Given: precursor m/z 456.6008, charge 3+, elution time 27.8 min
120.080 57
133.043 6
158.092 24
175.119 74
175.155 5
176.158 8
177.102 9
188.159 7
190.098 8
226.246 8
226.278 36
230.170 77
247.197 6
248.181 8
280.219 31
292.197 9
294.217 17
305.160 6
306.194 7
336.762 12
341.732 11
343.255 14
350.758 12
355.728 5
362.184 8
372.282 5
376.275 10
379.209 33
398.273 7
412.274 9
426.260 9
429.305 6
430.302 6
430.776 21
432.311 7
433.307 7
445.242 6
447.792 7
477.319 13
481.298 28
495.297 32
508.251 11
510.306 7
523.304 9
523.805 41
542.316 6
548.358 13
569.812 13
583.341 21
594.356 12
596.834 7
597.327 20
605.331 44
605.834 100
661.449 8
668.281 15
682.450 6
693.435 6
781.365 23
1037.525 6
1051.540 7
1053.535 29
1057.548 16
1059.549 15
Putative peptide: [TMT6plex]-K[TMT6plex]IC[Carbamidomethyl]EGFR (99%)
Modified residues: a TMT 6/10/11-plex tag on the N-terminus, a TMT 6/10/11-plex tag on K1 and carbamidomethylation on C3 | Theoretical neutral mass: 1366.7797 Da | Mass error: +0.6 ppm
Explained peaks: cleaved tag 230.170 | y1 175.119 | immonium F 120.080 | b5 2+ 523.805 | y3 379.209 | b4 2+ 495.297 | y1-NH3 158.092 | y6 781.365 | b3 2+ 430.776 | b1 2+ 294.217 | y5 668.281 | b2 2+ 350.758 | y4 508.251 | y3-NH3 362.184 | immonium C(cam) 133.043 | y2-NH3 305.160

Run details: Taxon: Homo sapiens. Sample conditions: strain: SaOS-2; material: osteosarcoma cells; tmt mix: MST4 overexpression and empty vector control, three replicates each. Protease used: trypsin. Fragmentation: HCD; instrument: Orbitrap Fusion.